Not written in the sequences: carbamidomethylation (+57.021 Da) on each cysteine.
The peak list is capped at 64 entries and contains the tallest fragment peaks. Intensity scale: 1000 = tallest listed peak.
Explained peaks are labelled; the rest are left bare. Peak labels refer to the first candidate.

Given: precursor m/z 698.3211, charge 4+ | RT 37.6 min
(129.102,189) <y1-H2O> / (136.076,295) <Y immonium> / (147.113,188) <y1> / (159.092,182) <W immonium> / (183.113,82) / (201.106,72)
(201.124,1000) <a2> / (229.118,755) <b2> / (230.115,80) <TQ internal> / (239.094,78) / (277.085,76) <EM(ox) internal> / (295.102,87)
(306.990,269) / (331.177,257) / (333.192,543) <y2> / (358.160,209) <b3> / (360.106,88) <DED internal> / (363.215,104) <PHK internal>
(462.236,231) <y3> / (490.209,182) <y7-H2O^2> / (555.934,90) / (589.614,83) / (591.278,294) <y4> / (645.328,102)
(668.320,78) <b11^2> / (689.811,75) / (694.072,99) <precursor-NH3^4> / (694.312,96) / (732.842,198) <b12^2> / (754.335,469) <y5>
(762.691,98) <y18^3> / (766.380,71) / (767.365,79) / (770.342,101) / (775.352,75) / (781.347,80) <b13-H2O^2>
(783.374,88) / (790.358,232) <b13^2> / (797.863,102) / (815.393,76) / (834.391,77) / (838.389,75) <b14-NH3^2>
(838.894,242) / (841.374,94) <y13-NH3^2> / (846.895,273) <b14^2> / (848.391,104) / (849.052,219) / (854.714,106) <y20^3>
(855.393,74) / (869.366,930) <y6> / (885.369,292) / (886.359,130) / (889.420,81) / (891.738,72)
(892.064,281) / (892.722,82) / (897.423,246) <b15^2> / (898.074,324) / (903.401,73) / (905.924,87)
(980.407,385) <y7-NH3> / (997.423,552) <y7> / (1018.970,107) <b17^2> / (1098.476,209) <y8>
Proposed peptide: VEEM(ox)PHKPQKDEDLTQDYEEWK (confidence 99%)
Modifications: oxidation on M4
Formula: C121H180N30O44S
Precursor mass error: +2.2 ppm
Bonds covered: 14 of 21
From protein: Origin recognition complex subunit 6 (ORC6, Q9Y5N6)
Precursor neutral mass: 2789.255 Da
Stretches of unproven order: V1-E2, P5-D11

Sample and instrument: This one is from Homo sapiens. Enzymatic digestion was performed using trypsin. The experiment used HCD for fragmentation.